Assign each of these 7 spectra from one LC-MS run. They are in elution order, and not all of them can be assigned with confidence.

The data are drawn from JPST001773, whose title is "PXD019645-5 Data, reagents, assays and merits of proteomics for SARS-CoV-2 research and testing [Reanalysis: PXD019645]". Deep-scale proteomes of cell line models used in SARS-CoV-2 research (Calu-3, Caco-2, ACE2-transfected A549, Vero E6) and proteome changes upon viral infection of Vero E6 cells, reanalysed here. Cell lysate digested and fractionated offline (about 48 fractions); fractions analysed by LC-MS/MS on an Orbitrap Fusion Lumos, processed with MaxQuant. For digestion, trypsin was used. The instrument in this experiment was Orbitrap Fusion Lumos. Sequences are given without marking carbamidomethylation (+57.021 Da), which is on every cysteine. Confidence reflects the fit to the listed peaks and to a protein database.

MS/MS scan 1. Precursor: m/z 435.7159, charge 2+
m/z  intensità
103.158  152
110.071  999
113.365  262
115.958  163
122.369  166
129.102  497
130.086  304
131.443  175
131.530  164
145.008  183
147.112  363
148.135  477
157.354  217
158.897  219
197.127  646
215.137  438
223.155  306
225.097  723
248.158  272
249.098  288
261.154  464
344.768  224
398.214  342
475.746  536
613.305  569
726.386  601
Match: none found

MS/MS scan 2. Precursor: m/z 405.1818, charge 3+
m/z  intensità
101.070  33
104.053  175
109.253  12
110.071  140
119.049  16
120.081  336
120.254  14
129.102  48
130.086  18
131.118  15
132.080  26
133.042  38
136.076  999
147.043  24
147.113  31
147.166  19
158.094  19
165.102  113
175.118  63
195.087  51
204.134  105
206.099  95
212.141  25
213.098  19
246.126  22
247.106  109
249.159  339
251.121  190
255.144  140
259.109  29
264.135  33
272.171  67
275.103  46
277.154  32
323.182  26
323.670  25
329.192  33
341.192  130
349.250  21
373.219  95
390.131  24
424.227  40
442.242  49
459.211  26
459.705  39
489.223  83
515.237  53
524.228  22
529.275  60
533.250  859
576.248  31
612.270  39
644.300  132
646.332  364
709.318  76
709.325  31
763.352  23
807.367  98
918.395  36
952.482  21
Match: no confident match

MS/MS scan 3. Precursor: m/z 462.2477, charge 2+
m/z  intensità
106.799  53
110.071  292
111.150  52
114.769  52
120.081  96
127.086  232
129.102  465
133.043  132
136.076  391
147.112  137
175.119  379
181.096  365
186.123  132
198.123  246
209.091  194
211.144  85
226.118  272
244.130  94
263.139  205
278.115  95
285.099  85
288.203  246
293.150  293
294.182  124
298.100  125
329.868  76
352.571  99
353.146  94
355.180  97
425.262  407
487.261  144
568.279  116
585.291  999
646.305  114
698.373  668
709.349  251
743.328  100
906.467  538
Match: unassigned

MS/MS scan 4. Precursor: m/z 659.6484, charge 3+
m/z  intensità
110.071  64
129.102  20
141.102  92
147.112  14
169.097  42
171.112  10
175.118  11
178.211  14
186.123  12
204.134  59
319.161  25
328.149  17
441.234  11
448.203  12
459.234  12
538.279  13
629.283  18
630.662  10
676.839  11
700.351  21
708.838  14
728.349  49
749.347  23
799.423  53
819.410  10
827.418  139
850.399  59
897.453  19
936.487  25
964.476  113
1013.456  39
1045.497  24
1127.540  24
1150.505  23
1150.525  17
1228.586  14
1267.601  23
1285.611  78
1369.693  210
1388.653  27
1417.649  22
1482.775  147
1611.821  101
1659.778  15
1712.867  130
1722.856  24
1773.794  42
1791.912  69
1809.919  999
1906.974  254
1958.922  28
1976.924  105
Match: no reliable match

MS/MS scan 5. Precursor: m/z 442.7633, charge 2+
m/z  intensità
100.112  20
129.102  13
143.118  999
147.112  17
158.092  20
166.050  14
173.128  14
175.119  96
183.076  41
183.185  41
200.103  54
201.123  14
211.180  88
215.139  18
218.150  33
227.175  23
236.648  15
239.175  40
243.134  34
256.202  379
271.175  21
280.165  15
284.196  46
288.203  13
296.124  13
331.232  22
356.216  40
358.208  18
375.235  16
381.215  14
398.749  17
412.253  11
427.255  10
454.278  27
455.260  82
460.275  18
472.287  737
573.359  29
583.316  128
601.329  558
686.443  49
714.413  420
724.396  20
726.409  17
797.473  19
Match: IEGLPSLR - 85%
Modified residues: none
Precursor error: -0.8 ppm
Backbone bonds with an ion: 5 of 7
Fragment annotation: y1 at 175.119 | y2 at 288.203 | y3 at 375.235 | y4 at 472.287 | y4^2 at 236.648 | b2 at 243.134 | y1-NH3 at 158.092 | y2-NH3 at 271.175 | y3-NH3 at 358.208 | y4-H2O at 454.278 | y4-NH3 at 455.260 | a2 at 215.139

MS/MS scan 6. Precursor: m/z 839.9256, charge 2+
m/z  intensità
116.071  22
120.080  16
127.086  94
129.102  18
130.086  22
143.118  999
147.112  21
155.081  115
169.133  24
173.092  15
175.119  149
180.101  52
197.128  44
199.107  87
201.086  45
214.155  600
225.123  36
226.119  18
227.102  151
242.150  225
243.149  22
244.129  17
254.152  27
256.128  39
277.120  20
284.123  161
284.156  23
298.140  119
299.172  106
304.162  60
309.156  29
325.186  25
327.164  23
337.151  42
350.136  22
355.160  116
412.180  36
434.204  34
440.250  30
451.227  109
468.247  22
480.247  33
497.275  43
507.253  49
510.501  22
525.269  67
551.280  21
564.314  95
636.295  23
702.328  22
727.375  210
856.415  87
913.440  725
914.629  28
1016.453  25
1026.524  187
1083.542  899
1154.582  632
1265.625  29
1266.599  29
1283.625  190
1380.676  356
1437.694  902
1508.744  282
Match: LAGPQAGLDEYLFER - 85%
Modified residues: none
Precursor error: +0.2 ppm
Backbone bonds with an ion: 7 of 14
Fragment annotation: y1 at 175.119 | y2 at 304.162 | y3 at 451.227 | y4 at 564.314 | y5 at 727.375 | y6 at 856.415 | y12 at 1437.694 | b3 at 242.150 | y3-NH3 at 434.204 | a3 at 214.155 | internal AGP at 226.119 | Imm-F at 120.080

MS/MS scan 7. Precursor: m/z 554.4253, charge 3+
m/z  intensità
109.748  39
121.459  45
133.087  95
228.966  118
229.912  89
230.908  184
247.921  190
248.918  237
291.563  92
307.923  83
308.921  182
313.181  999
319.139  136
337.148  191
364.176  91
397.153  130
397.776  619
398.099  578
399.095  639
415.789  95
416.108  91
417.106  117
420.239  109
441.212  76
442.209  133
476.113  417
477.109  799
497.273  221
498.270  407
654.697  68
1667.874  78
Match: not identified